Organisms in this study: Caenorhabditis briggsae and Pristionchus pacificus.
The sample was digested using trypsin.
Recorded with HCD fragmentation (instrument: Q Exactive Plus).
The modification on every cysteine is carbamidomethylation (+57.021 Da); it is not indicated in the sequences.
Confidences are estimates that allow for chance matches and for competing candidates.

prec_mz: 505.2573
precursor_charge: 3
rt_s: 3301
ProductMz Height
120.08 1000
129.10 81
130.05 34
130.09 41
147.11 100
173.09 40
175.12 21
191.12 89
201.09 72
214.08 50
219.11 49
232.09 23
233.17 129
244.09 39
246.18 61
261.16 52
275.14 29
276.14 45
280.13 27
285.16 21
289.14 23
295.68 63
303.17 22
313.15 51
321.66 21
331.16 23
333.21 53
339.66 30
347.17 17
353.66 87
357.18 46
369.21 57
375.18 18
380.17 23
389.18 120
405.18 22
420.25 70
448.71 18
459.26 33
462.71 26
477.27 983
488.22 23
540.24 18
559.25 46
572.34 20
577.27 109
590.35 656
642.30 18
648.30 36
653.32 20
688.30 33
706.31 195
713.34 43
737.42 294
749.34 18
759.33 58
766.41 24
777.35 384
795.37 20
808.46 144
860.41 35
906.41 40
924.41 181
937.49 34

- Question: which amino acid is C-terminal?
  Lysine (K).

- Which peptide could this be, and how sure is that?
  M[Oxidation]KETAEAFLGSSVK (high, 99%)

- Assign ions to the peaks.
  147.11 y1, 246.18 y2, 333.21 y3, 420.25 y4, 477.27 y5, 590.35 y6, 295.68 y6 2+, 737.42 y7, 369.21 y7 2+, 808.46 y8, 937.49 y9, 276.14 b2, 405.18 b3, 577.27 b5, 289.14 b5 2+, 706.31 b6, 353.66 b6 2+, 777.35 b7, 389.18 b7 2+, 924.41 b8, 462.71 b8 2+, 129.10 y1-H2O, 130.09 y1-NH3, 459.26 y5-H2O, 572.34 y6-H2O, 488.22 b4-H2O, 559.25 b5-H2O, 280.13 b5-H2O 2+, 688.30 b6-H2O, 713.34 b7-CH4SO, 759.33 b7-H2O, 380.17 b7-H2O 2+, 860.41 b8-CH4SO, 906.41 b8-H2O, 173.09 int. TA, 191.12 int. AF-CO, 201.09 int. AE, 214.08 int. GSS-H2O, 219.11 int. AF, 232.09 int. GSS, 233.17 int. FL-CO, 261.16 int. FL, 120.08 immonium F

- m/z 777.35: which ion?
  At m/z 777.35 the ion is b7, which denotes the first 7 residues (MKETAEA), charge 1+.

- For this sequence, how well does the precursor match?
  Compared with the calculated m/z (505.2571), the error amounts to +0.4 ppm.

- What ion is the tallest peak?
  Peak at m/z 120.08, assigned immonium F: the immonium ion of phenylalanine.

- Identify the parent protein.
  Uncharacterized protein (WBGene00304912, A0A8R1Z8F5, Pristionchus pacificus), residues 128 to 141.